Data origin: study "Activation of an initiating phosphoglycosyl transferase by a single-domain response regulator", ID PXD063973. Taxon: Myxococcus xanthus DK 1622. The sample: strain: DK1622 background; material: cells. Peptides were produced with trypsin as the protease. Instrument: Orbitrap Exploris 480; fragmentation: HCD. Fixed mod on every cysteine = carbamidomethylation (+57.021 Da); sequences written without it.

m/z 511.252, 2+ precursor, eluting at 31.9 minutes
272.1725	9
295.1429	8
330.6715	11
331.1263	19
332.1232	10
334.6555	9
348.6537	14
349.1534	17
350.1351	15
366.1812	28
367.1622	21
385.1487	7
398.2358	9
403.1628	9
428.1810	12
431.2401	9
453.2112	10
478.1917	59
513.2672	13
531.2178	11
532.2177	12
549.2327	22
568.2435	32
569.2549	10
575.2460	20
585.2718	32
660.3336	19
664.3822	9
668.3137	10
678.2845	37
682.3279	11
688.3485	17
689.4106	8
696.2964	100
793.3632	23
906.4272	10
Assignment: AFFSDQPIP - 0.98
Molecular formula: C49H68N10O14 | Calculated monoisotopic mass: 1020.4916 Da | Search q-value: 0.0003 | Source protein: Cytochrome c (MXAN_6078, Q1CZG0) | Measured neutral mass: 1020.489 Da | Order taken from the database: A1-F3
Labelled peaks: b3 366.1812; b4 453.2112; b5 568.2435; b6 696.2964; b7 793.3632; b8 906.4272; b6-18 678.2845; int SDQ 331.1263; int FSD-18 332.1232; int FSD 350.1351; int FSDQ 478.1917